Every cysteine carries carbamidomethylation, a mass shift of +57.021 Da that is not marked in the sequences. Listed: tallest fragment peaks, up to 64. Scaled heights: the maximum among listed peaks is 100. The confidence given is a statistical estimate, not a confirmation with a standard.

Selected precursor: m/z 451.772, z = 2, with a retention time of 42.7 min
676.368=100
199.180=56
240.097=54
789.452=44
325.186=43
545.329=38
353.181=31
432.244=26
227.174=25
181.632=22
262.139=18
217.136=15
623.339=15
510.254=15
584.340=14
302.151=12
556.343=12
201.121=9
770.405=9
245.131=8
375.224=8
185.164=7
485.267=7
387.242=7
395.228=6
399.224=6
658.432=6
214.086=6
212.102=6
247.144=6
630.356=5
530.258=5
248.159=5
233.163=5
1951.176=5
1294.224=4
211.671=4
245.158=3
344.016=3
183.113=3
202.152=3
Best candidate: ILMLGLDK
Assignment confidence: firm
Modifications: none; From protein: ADP-ribosylation factor 3 (ARF3, P40994); Order not fixed by the main ion series: D7-K8
Fragment annotation: 199.180 = a2; 217.136 = internal LM-CO; 227.174 = b2; 245.131 = internal LM; 262.139 = y2; 302.151 = internal MLG; 375.224 = y3; 395.228 = y7(2+); 399.224 = internal LGLD; 432.244 = y4; 545.329 = y5; 676.368 = y6; 789.452 = y7

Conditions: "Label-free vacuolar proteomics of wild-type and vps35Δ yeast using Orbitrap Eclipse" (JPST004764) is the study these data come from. The sample analysed here came from Saccharomyces cerevisiae. Digestion was done with trypsin. Instrument used: Orbitrap Eclipse. Fragmentation used: HCD.